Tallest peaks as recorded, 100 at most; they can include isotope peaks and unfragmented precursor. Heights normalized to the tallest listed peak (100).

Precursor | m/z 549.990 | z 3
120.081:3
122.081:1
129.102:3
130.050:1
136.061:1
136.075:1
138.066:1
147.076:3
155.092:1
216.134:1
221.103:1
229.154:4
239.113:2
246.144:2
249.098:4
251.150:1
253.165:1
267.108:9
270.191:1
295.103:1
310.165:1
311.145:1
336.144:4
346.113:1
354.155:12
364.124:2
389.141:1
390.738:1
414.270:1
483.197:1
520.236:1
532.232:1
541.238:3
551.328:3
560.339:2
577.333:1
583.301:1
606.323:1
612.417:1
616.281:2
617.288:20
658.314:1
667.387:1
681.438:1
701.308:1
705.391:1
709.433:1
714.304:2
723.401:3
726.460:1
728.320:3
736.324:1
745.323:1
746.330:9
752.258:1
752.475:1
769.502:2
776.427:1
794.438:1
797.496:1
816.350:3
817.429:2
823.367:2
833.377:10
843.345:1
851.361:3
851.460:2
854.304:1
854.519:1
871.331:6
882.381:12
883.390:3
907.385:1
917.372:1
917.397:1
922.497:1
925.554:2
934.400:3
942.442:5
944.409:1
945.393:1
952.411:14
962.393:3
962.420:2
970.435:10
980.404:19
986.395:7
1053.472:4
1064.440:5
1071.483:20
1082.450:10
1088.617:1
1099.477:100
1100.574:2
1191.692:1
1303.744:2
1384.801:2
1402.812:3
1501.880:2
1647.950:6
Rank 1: IRKTLNAGAYSKVVQ, 90%
Calculated mass: 1646.9468 Da
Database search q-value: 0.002
Protein match: Palmitoyl-protein thioesterase 1 (PPT1, P50897)
Residues: 163-177
Protein's organism: Homo sapiens
Neutral mass: 1646.948 Da
Peak labels:
- precursor, 1647.950
- b13, 1402.812
- y6, 723.401
- y1, 147.076
- b13-H2O, 1384.801
- b14, 1501.880
- a7, 769.502
- b9, 925.554
- y8, 851.460
- y5, 560.339
- b12, 1303.744
- y2, 246.144
- y1-NH3, 130.050
- Imm-Y, 136.075
- b7, 797.496
- b6-NH3, 709.433
- y6-H2O, 705.391
- y7, 794.438
- b5, 612.417
- b6, 726.460
- y9, 922.497
- b10, 1088.617
- b2, 270.191
- y7-H2O, 776.427
- b2-NH3, 253.165
- b7-NH3++, 390.738
- b8, 854.519

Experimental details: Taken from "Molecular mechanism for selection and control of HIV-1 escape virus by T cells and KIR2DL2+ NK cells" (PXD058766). Organisms in this study: Homo sapiens and Human immunodeficiency virus 1. Sample details: strain: CD4.221-C*12:02; material: B lymphoblastoid cells; treatment: HIV-1 NL4-3 infection; genotype: virus wild type; time: 3 days post infection; extract: HLA class I peptides (W6/32 immunoprecipitation); fraction: even fraction pool. Protease: none. The data come from Q Exactive HF.